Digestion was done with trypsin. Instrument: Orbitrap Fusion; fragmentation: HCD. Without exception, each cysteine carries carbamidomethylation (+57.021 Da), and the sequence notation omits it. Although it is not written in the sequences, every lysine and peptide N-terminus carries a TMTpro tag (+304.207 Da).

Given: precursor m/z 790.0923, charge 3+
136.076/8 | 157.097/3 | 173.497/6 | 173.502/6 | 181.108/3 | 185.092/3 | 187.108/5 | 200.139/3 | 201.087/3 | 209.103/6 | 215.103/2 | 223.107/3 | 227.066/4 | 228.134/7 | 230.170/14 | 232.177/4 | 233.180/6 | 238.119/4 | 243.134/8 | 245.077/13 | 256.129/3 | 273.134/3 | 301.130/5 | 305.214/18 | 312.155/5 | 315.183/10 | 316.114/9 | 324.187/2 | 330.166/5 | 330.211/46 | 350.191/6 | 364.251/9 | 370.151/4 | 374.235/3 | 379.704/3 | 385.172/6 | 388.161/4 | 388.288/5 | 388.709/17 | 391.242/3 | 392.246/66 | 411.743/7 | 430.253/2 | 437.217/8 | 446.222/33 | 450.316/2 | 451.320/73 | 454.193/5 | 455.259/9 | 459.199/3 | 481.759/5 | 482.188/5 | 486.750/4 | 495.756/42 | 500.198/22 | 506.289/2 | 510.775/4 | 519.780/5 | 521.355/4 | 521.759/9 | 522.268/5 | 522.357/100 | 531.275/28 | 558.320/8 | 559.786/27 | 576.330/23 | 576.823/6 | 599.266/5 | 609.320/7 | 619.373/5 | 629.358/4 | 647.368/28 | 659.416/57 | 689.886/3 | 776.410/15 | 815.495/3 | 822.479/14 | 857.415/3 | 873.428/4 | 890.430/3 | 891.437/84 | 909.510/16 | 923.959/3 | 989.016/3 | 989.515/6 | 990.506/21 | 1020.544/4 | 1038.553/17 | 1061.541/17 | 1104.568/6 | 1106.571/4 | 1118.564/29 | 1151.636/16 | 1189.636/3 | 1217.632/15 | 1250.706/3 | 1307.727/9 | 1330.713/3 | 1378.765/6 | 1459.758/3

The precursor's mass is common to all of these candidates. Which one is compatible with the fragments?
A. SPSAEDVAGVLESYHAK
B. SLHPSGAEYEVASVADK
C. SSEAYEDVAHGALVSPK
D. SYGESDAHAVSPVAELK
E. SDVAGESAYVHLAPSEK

Option A: SPSAEDVAGVLESYHAK.

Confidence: 99%
Interpreted peaks:
136.076 → Y immonium
157.097 → int(GV)
181.108 → int(HA-CO)
185.092 → int(PS)
187.108 → int(DV-CO)
201.087 → int(AE)
209.103 → int(HA)
215.103 → int(DV)
227.066 → int(ED-H2O)
228.134 → int(VAG)
238.119 → int(PSA-H2O)
243.134 → int(LE)
245.077 → int(ED)
256.129 → int(PSA)
273.134 → int(YH-CO)
301.130 → int(YH)
305.214 → tag ion
312.155 → int(LES-H2O)
316.114 → int(AED)
330.166 → int(LES)
330.211 → y3^2+
364.251 → a1
370.151 → int(SYH-H2O)
385.172 → int(PSAE)
388.161 → int(SYH)
392.246 → b1
411.743 → y4^2+
451.320 → y1
455.259 → y5^2+
459.199 → int(SYHA)
500.198 → int(PSAED)
510.775 → y6-H2O^2+
519.780 → y6^2+
522.357 → y2
558.320 → b3-H2O
576.330 → b3
599.266 → int(PSAEDV)
619.373 → a4
629.358 → b4-H2O
647.368 → b4
659.416 → y3
689.886 → y10^2+
776.410 → b5
822.479 → y4
873.428 → b6-H2O
891.437 → b6
909.510 → y5
923.959 → b15^2+
989.016 → y16^2+
989.515 → y16^2+ 13C
990.506 → b7
1020.544 → y6-H2O
1038.553 → y6
1061.541 → b8
1118.564 → b9
1151.636 → y7
1189.636 → a10
1217.632 → b10
1250.706 → y8
1307.727 → y9
1330.713 → b11
1378.765 → y10
1459.758 → b12